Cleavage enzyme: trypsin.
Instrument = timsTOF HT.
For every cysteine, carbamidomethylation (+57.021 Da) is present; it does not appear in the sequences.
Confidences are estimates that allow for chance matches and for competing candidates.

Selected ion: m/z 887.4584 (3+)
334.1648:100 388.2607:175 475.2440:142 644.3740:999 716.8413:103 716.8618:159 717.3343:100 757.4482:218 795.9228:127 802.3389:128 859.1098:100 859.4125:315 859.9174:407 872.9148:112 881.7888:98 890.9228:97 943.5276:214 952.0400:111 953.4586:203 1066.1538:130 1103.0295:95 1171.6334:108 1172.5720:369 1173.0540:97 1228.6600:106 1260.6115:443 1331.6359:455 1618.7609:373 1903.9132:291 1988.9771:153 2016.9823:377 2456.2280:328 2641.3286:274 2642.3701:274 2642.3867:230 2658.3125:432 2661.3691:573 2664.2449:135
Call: YRPQLNMDEIATGEVWLGQAALGK, probability 0.90
Mods: none | Calculated monoisotopic mass: 2659.3428 Da | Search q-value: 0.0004 | Peptide ends: one end was not made by the enzyme | Order not fixed by the main ion series: Y1-I10, G18-A20, L22-K24
Identified fragments: y7 (644.3740); b11 (1331.6359); b10 (1260.6115); b15++ 13C (859.9174); b17 (2016.9823); b14 (1618.7609); b21++ (1172.5720); b15++ (859.4125); b16 (1903.9132); y8 (757.4482); y9 (943.5276); y4 (388.2607); a17 (1988.9771); y11 (1171.6334); y12 (1228.6600); b12++ (716.8413); prec-NH3+++ (881.7888)